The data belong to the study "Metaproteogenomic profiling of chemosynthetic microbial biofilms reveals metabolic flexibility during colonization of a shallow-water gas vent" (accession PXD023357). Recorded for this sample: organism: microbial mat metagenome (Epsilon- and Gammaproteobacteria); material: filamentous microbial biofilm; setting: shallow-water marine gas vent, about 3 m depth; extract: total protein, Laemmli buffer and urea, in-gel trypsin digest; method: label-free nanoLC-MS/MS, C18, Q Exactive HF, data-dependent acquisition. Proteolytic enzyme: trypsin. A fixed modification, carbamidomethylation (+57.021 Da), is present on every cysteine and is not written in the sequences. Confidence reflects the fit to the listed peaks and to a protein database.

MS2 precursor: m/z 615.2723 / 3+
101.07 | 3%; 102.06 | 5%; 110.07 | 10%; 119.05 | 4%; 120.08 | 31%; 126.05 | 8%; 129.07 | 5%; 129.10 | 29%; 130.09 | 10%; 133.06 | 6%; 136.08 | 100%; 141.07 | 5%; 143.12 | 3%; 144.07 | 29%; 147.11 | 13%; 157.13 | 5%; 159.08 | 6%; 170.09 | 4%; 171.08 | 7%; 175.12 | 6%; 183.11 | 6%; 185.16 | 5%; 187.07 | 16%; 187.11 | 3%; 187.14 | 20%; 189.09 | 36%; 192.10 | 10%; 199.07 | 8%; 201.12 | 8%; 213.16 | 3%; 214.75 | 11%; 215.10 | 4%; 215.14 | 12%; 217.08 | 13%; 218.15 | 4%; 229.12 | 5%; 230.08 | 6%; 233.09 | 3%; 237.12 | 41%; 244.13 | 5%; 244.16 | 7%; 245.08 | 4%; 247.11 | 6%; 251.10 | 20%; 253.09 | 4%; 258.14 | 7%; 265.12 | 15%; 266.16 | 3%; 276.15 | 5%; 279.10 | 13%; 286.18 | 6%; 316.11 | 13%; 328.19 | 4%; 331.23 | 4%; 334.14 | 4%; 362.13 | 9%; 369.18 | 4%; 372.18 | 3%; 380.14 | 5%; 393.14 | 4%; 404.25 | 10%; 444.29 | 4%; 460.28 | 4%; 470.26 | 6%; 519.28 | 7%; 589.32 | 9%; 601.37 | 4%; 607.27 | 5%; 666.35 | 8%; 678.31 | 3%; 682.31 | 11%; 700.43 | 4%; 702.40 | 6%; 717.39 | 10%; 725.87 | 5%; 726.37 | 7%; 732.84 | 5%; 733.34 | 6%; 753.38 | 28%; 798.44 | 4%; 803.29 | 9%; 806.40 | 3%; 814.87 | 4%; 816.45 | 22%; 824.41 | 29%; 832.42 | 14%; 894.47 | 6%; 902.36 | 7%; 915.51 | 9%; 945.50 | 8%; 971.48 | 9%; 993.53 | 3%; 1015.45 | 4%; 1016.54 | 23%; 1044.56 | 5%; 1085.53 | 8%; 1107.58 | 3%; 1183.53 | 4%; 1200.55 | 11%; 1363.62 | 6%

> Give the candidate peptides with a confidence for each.
DTYTYDNFASFDKEK, firm

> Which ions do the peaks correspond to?
* 102.06 = imm(E)
* 120.08 = imm(F)
* 129.10 = y1-H2O
* 130.09 = y1-NH3
* 136.08 = imm(Y)
* 147.11 = y1
* 189.09 = a2
* 199.07 = b2-H2O
* 217.08 = b2
* 258.14 = y2-H2O
* 276.15 = y2
* 362.13 = b3-H2O
* 380.14 = b3
* 393.14 = int(YDN)
* 404.25 = y3
* 519.28 = y4
* 666.35 = y5
* 682.31 = y11++
* 732.84 = y12++
* 733.34 = y12++ 13C
* 753.38 = y6
* 806.40 = y7-H2O
* 824.41 = y7
* 971.48 = y8
* 1085.53 = y9
* 1183.53 = y10-NH3
* 1200.55 = y10
* 1363.62 = y11